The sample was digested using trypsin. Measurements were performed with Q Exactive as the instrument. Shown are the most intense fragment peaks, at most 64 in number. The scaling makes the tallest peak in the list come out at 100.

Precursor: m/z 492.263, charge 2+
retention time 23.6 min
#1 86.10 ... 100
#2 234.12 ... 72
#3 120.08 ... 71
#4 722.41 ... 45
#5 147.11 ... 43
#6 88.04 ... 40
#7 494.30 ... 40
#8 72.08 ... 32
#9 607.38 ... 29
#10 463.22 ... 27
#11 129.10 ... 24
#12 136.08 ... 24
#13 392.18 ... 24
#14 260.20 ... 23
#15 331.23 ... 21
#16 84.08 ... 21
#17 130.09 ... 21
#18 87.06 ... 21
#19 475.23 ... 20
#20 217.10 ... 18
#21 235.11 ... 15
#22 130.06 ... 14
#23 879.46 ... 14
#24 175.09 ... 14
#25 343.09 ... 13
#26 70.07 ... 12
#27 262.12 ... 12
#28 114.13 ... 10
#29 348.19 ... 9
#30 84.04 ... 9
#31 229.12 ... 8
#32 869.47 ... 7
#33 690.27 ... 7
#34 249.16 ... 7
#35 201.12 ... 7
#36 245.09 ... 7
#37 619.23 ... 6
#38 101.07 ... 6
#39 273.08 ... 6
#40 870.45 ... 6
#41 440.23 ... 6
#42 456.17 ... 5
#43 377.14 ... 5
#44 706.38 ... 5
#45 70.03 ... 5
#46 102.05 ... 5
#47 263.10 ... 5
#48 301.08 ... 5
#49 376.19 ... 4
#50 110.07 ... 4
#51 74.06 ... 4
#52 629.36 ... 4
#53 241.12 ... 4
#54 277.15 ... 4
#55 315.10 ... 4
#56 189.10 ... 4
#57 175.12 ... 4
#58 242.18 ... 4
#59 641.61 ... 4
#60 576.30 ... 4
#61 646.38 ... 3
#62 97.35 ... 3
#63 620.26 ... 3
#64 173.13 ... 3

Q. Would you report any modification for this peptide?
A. No reportable modification.

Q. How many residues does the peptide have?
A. Length: 8 residues.

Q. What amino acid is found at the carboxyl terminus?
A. Lysine (K)

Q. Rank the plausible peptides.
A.
1. NFDIYAIK | high

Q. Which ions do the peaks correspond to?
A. 84.08 imm(K-NH3), 86.10 imm(L/I), 87.06 a(1), 88.04 imm(D), 120.08 imm(F), 129.10 y(1)-H2O, 130.09 y(1)-NH3, 136.08 imm(Y), 147.11 y(1), 201.12 DI-CO internal, 229.12 DI internal, 234.12 a(2), 235.11 YA internal, 242.18 y(2)-H2O, 245.09 b(2)-NH3, 249.16 IY-CO internal, 260.20 y(2), 262.12 b(2), 263.10 FD internal, 277.15 IY internal, 331.23 y(3), 348.19 IYA internal, 376.19 FDI internal, 377.14 b(3), 392.18 DIY internal, 463.22 DIYA internal, 494.30 y(4), 607.38 y(5), 722.41 y(6), 869.47 y(7)

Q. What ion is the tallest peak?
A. The peak at m/z 86.10 is assigned to imm(L/I), which represents the immonium ion of leucine or isoleucine.

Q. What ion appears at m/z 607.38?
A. The annotation at m/z 607.38 is y(5), which stands for the last 5 residues (IYAIK), charge 1+.